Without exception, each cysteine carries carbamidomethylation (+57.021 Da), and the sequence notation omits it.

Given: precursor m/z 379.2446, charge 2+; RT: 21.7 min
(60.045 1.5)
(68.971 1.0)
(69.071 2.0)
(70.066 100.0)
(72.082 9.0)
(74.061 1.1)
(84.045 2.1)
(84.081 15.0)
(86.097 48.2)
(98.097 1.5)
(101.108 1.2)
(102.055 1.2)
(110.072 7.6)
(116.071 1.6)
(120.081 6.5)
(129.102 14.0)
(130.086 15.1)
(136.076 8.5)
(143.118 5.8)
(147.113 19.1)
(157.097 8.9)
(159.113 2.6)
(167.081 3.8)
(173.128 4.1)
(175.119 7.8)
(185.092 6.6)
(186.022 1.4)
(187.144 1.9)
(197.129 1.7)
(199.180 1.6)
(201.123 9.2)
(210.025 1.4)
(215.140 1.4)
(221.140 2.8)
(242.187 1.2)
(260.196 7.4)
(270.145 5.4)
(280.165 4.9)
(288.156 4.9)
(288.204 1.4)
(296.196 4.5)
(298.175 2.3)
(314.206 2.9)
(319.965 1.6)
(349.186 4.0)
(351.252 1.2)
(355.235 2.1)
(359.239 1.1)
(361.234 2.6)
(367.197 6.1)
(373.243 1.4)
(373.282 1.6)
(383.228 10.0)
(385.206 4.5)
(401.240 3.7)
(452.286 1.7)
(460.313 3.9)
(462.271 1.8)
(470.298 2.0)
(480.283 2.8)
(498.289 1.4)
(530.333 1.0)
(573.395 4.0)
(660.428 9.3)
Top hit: SIPLSIK (45%); else SLSPLIK (15%); else none of these (40%)
The fragments do not clearly separate these candidates.
Observed mass: 756.475 Da
Peaks accounted for, assuming the first:
a1 60.045
imm. P 70.066
imm. K-NH3 84.081
imm. L/I 86.097
imm. K 101.108
y1-H2O 129.102
y1-NH3 130.086
y1 147.113
a2 173.128
b2 201.123
y2-H2O 242.187
y2 260.196
b3-H2O 280.165
LSI-H2O internal 296.196
b3 298.175
LSI internal 314.206
y4 460.313
a5 470.298
b5-H2O 480.283
b5 498.289

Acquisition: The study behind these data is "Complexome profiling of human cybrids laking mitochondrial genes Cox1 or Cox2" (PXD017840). Derived from Homo sapiens. Conditions of this sample: run type: fraction series; strain: 143B osteosarcoma-derived cybrid; genotype: lacking mitochondrial MT-CO1 (Cox1); extract: blue-native gel slice, in-gel tryptic digest; fraction: 36. Cleaved with trypsin. Setup: Q Exactive, HCD.